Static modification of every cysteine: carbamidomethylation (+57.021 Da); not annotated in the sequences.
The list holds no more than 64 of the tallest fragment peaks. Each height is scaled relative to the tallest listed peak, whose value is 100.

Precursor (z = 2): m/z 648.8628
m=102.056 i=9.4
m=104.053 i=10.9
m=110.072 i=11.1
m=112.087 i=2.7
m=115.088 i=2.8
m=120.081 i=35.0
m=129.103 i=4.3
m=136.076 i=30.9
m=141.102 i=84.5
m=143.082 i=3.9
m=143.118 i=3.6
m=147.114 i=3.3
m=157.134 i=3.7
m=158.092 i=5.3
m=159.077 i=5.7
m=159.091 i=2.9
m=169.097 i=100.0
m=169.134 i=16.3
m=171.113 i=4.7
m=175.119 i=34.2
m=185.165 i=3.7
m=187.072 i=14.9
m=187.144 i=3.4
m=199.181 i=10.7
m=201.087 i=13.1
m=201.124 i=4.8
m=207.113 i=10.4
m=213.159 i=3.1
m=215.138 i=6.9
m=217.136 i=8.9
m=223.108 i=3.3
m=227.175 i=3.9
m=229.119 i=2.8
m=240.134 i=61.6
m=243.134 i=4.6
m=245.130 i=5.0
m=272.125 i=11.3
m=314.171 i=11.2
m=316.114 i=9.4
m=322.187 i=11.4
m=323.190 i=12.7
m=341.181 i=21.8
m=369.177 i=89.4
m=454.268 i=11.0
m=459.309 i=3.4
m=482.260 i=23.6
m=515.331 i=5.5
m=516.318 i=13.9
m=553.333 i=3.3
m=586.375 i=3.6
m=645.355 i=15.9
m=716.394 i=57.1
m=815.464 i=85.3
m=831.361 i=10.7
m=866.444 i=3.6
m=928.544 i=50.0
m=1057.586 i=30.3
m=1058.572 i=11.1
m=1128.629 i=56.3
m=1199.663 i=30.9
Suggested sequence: PAAEIVAEVLER
Probability correct: 99%
Mods: none
Calculated mass: 1295.7085 Da
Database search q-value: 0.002
From protein: Glycine--tRNA ligase beta subunit (glyS, A1AZF8)
Species: Paracoccus denitrificans
Order taken from the database: V9-E11
Peak assignments: immonium E (102.056), immonium R-NH3 (112.087), int AA-CO (115.088), a2 (141.102), int AA (143.082), int VA-CO (143.118), y1-NH3 (158.092), b2 (169.097), int VA (171.113), y1 (175.119), int IV-CO (185.165), int AE (201.087), int EV-CO (201.124), int IV (213.159), int EI-CO (215.138), int EV (229.119), b3 (240.134), int EI (243.134), int AAE (272.125), int AEI (314.171), a4 (341.181), b4 (369.177), a5 (454.268), b5 (482.260), y4 (516.318), y5 (645.355), y6 (716.394), y7 (815.464), y8 (928.544), y9 (1057.586), y10 (1128.629), y11 (1199.663)

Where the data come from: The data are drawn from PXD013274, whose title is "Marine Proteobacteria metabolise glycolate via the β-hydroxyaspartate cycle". The sample originates from Paracoccus denitrificans PD1222. Experimental condition: strain: PD1222; material: cells; time: mid-exponential phase; extract: SDS lysate, tryptic peptides (SP3). Protease: trypsin. Acquisition was done on Q Exactive.